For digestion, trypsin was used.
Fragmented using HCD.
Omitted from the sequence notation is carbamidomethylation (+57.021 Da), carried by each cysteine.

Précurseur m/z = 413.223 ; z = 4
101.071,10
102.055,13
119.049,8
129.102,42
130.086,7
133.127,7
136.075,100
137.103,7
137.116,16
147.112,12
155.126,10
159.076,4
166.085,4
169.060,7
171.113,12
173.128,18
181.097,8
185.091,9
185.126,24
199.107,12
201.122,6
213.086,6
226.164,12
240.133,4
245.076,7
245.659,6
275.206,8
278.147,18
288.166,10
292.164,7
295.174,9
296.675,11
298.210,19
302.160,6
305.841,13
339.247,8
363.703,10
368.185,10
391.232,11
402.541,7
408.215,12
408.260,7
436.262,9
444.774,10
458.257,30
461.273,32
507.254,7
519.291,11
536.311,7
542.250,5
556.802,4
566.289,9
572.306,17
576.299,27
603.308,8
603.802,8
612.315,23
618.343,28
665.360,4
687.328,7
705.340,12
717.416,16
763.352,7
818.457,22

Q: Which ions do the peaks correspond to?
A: Y immonium (136.075), y1-H2O (129.102), y8^2 (458.257), y5 (618.343), y7 (818.457), y6 (717.416), y8^3 (305.841), E immonium (102.055), y1 (147.112), Q immonium (101.071), b6^2 (368.185), y2 (275.206), b5-NH3 (603.308), y1-NH3 (130.086), b4 (507.254), b2 (292.164), b5-NH3^2 (302.160)

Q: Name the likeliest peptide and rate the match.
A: YKQSLDPTVDEVKK
Match confidence: 0.99

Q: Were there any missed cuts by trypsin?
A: After K2 and K13; 2 in total.

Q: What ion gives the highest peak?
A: m/z 136.075 is Y immonium: the immonium ion of tyrosine.

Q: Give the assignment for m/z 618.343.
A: The signal at m/z 618.343 corresponds to y5, namely the last 5 residues (DEVKK), charge 1+.